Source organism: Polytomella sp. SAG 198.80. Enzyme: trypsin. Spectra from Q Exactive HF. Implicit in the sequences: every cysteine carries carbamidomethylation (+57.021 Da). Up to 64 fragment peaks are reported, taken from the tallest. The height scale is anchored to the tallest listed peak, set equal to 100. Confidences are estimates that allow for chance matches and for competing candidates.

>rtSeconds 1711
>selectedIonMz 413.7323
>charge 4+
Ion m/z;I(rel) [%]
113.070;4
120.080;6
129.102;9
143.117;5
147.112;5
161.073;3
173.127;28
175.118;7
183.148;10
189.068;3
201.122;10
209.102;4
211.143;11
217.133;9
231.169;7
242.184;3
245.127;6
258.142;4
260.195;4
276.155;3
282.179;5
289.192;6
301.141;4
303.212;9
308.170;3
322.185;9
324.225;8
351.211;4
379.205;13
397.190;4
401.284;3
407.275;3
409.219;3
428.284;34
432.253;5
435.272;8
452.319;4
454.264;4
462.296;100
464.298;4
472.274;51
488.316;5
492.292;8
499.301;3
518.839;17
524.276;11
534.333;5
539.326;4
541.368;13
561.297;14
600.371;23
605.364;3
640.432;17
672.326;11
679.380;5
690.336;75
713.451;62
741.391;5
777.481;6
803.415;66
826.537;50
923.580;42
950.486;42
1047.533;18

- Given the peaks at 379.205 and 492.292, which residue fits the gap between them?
  Taking the difference yields 113.087, in agreement with leucine or isoleucine (L/I), residue mass 113.084.

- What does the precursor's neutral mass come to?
  (m/z − 1.00728) × 4 = 1650.900 Da.

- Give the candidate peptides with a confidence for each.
  AVAHLIPFIEEEKR, probability 99%

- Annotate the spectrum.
  y1 at 175.118, y2 at 303.212, y3 at 432.253, y4 at 561.297, y5 at 690.336, y6 at 803.415, y7 at 950.486, y8 at 1047.533, y8++ at 524.276, y12++ at 741.391, b4 at 379.205, b5 at 492.292, b6 at 605.364, y5-H2O at 672.326, a2 at 143.117, a4 at 351.211, internal VAH at 308.170, internal AHL at 322.185, internal LIP at 324.225, internal AHLI at 435.272, Imm-F at 120.080

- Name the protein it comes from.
  Methionine synthase (PPAR00522_LOCUS3576, A0A7S0UST1, Polytomella parva), residues 152 to 165.